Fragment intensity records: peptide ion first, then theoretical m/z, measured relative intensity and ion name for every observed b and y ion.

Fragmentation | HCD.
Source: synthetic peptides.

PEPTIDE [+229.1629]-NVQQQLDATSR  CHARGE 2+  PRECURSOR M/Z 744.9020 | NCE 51
• 175.119 — 460 "y(1)"
• 262.151 — 110 "y(2)"
• 344.213 — 999 "b(1)"
• 363.199 — 40 "y(3)"
• 434.236 — 430 "y(4)"
• 443.282 — 470 "b(2)"
• 549.263 — 30 "y(5)"
• 571.340 — 360 "b(3)"
• 662.347 — 20 "y(6)"
• 699.399 — 100 "b(4)"
• 827.457 — 30 "b(5)"

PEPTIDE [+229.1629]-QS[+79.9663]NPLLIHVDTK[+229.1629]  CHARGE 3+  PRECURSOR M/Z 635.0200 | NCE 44
• 358.229 — 320 "b(1)"
• 376.276 — 529 "y(1)"
• 414.742 — 130 "y(5)++"
• 477.323 — 999 "y(2)"
• 525.227 — 30 "b(2)"
• 592.350 — 759 "y(3)"
• 639.270 — 559 "b(3)"
• 656.355 — 50 "b(9)++"
• 691.419 — 430 "y(4)"
• 736.323 — 30 "b(4)"
• 828.478 — 180 "y(5)"
• 849.407 — 180 "b(5)"
• 941.562 — 40 "y(6)"
• 962.491 — 90 "b(6)"
• 1054.646 — 20 "y(7)"
• 1075.575 — 30 "b(7)"

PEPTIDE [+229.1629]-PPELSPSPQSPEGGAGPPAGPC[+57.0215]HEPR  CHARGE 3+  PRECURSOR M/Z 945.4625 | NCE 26
• 175.119 — 150 "y(1)"
• 272.172 — 470 "y(2)"
• 553.318 — 100 "b(3)"
• 559.264 — 889 "y(10)++"
• 587.775 — 569 "y(11)++"
• 623.293 — 180 "y(12)++"
• 651.804 — 130 "y(13)++"
• 666.402 — 180 "b(4)"
• 680.315 — 300 "y(14)++"
• 753.434 — 500 "b(5)"
• 793.362 — 919 "y(16)++"
• 836.878 — 340 "y(17)++"
• 852.378 — 250 "y(7)"
• 937.519 — 999 "b(7)"
• 949.434 — 589 "y(19)++"
• 1020.468 — 140 "y(9)"
• 1117.521 — 260 "y(10)"
• 1162.631 — 250 "b(9)"
• 1174.542 — 360 "y(11)"
• 1249.663 — 440 "b(10)"
• 1282.108 — 200 "b(24)++"
• 1359.622 — 100 "y(14)"
• 1585.718 — 100 "y(16)"

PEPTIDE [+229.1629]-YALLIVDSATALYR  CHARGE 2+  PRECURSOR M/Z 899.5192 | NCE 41
• 175.119 — 619 "y(1)"
• 338.182 — 80 "y(2)"
• 393.234 — 689 "b(1)"
• 451.266 — 70 "y(3)"
• 464.271 — 999 "b(2)"
• 522.303 — 110 "y(4)"
• 577.355 — 799 "b(3)"
• 623.351 — 40 "y(5)"
• 690.439 — 839 "b(4)"
• 694.388 — 50 "y(6)"
• 781.420 — 939 "y(7)"
• 803.523 — 460 "b(5)"
• 896.447 — 90 "y(8)"
• 902.591 — 90 "b(6)"
• 995.516 — 170 "y(9)"
• 1017.618 — 140 "b(7)"
• 1104.650 — 40 "b(8)"
• 1108.600 — 180 "y(10)"
• 1221.684 — 160 "y(11)"
• 1334.768 — 90 "y(12)"
• 1405.805 — 160 "y(13)"
• 1623.920 — 40 "b(13)"

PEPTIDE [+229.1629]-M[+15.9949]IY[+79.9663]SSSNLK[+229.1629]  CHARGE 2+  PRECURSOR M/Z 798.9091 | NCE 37
• 376.276 — 999 "y(1)"
• 377.206 — 380 "b(1)"
• 489.360 — 360 "y(2)"
• 490.290 — 80 "b(2)"
• 603.403 — 220 "y(3)"
• 690.435 — 260 "y(4)"
• 733.319 — 20 "b(3)"
• 777.467 — 250 "y(5)"
• 820.351 — 30 "b(4)"
• 864.499 — 280 "y(6)"
• 1107.528 — 200 "y(7)"
• 1220.613 — 170 "y(8)"

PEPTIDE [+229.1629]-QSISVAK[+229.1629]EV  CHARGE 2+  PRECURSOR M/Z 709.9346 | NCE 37
• 358.229 — 999 "b(1)"
• 445.261 — 759 "b(2)"
• 558.345 — 549 "b(3)"
• 586.874 — 420 "b(7)++"
• 604.387 — 370 "y(3)"
• 645.377 — 579 "b(4)"
• 651.395 — 579 "b(8)++"
• 675.424 — 649 "y(4)"
• 744.445 — 490 "b(5)"
• 774.492 — 250 "y(5)"
• 815.482 — 370 "b(6)"
• 861.524 — 699 "y(6)"
• 974.608 — 190 "y(7)"
• 1061.640 — 569 "y(8)"

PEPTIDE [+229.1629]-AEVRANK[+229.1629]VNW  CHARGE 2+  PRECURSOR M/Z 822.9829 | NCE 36
• 301.207 — 170 "b(1)"
• 430.250 — 370 "b(2)"
• 529.318 — 160 "b(3)"
• 608.362 — 739 "y(8)++"
• 614.382 — 549 "b(7)++"
• 663.917 — 460 "b(8)++"
• 685.419 — 250 "b(4)"
• 720.938 — 999 "b(9)++"
• 756.457 — 90 "b(5)"
• 775.466 — 120 "y(4)"
• 870.500 — 210 "b(6)"
• 889.509 — 140 "y(5)"
• 960.546 — 290 "y(6)"
• 1116.648 — 70 "y(7)"
• 1215.716 — 250 "y(8)"
• 1344.759 — 120 "y(9)"

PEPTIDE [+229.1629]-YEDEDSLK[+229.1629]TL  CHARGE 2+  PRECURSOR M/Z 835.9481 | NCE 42
• 393.234 — 509 "b(1)"
• 522.276 — 370 "b(2)"
• 590.407 — 450 "y(3)"
• 637.303 — 999 "b(3)"
• 703.492 — 120 "y(4)"
• 719.877 — 140 "b(8)++"
• 766.346 — 210 "b(4)"
• 770.401 — 50 "b(9)++"
• 790.524 — 330 "y(5)"
• 881.373 — 989 "b(5)"
• 905.551 — 110 "y(6)"
• 968.405 — 440 "b(6)"
• 1034.593 — 100 "y(7)"
• 1081.489 — 170 "b(7)"
• 1149.620 — 50 "y(8)"
• 1278.663 — 50 "y(9)"

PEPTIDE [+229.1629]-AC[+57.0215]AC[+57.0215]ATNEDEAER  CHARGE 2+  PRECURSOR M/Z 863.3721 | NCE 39
• 175.119 — 689 "y(1)"
• 301.207 — 320 "b(1)"
• 304.162 — 80 "y(2)"
• 375.199 — 370 "y(3)"
• 461.238 — 300 "b(2)"
• 504.241 — 999 "y(4)"
• 532.275 — 240 "b(3)"
• 619.268 — 240 "y(5)"
• 692.306 — 380 "b(4)"
• 763.343 — 340 "b(5)"
• 862.354 — 140 "y(7)"
• 864.391 — 290 "b(6)"
• 963.401 — 140 "y(8)"
• 978.433 — 160 "b(7)"
• 1034.438 — 100 "y(9)"
• 1194.469 — 130 "y(10)"
• 1222.503 — 260 "b(9)"
• 1265.506 — 100 "y(11)"
• 1425.537 — 100 "y(12)"

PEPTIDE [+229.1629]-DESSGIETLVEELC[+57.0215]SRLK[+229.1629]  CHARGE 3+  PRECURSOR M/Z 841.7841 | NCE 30
• 323.234 — 61 "y(3)++"
• 345.197 — 738 "b(1)"
• 366.750 — 154 "y(4)++"
• 376.276 — 845 "y(1)"
• 446.765 — 108 "y(5)++"
• 474.240 — 876 "b(2)"
• 489.360 — 522 "y(2)"
• 503.307 — 922 "y(6)++"
• 561.272 — 292 "b(3)"
• 567.829 — 999 "y(7)++"
• 632.350 — 200 "y(8)++"
• 645.461 — 61 "y(3)"
• 648.304 — 200 "b(4)"
• 681.884 — 184 "y(9)++"
• 705.325 — 492 "b(5)"
• 732.493 — 92 "y(4)"
• 738.426 — 123 "y(10)++"
• 788.950 — 400 "y(11)++"
• 818.409 — 538 "b(6)"
• 853.471 — 246 "y(12)++"
• 892.524 — 184 "y(5)"
• 910.013 — 77 "y(13)++"
• 938.524 — 154 "y(14)++"
• 947.452 — 446 "b(7)"
• 982.040 — 154 "y(15)++"
• 1005.608 — 108 "y(6)"
• 1017.996 — 184 "b(16)++"
• 1025.556 — 184 "y(16)++"
• 1048.500 — 277 "b(8)"
• 1074.538 — 123 "b(17)++"
• 1090.078 — 184 "y(17)++"
• 1134.650 — 123 "y(7)"
• 1161.584 — 215 "b(9)"
• 1260.652 — 138 "b(10)"
• 1362.761 — 184 "y(9)"
• 1389.695 — 123 "b(11)"
• 1518.737 — 92 "b(12)"

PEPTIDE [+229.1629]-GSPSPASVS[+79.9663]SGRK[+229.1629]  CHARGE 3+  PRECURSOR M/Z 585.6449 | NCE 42
• 266.692 — 10 "y(2)++"
• 287.192 — 230 "b(1)"
• 295.203 — 70 "y(3)++"
• 338.719 — 210 "y(4)++"
• 374.224 — 579 "b(2)"
• 376.276 — 360 "y(1)"
• 471.276 — 30 "b(3)"
• 558.308 — 999 "b(4)"
• 676.430 — 20 "y(4)"
• 726.398 — 260 "b(6)"
• 813.430 — 160 "b(7)"